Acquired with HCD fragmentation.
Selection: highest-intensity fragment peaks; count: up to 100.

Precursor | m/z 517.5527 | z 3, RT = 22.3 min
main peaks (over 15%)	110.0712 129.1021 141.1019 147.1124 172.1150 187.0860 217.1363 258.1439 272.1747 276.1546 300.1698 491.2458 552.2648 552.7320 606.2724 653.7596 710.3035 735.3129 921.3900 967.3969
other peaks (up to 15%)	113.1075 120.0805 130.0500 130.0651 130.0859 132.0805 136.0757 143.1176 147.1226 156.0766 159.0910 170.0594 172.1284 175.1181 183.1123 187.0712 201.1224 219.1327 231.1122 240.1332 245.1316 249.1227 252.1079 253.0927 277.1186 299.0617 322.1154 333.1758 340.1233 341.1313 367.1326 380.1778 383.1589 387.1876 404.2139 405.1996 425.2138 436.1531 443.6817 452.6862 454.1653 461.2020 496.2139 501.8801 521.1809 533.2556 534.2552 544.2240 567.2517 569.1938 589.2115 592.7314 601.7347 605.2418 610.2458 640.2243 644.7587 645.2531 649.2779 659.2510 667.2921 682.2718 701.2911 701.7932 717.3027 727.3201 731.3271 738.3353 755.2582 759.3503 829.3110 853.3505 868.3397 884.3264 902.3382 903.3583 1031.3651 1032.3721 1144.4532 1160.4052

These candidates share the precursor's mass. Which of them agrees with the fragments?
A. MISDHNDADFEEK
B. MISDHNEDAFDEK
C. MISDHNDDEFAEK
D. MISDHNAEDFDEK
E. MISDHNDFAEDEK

The answer is A. Looking at matched b and y ions, we get 13 for A, 9 for B, 10 for C, 9 for D and 10 for E.

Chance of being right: 99%
Fragment ions:
  110.0712 immonium H
  120.0805 immonium F
  129.1021 y1-H2O
  130.0859 y1-NH3
  147.1124 y1
  183.1123 internal IS-H2O
  187.0712 internal DA
  201.1224 internal IS
  217.1363 a2
  245.1316 b2
  249.1227 internal FE-CO
  252.1079 internal HN
  253.0927 internal DH
  258.1439 y2-H2O
  276.1546 y2
  277.1186 internal FE
  322.1154 internal SDH-H2O
  340.1233 internal SDH
  367.1326 internal DHN
  387.1876 y3-H2O
  405.1996 y3
  454.1653 internal SDHN
  534.2552 y4-H2O
  544.2240 y9-NH3++
  552.2648 y4
  552.7320 y9++
  601.7347 y10-NH3++
  610.2458 y10++
  644.7587 y11-H2O++
  645.2531 y11-NH3++
  649.2779 y5-H2O
  653.7596 y11++
  667.2921 y5
  701.2911 y12-H2O++
  701.7932 y12-NH3++
  710.3035 y12++
  738.3353 y6
  853.3505 y7
  967.3969 y8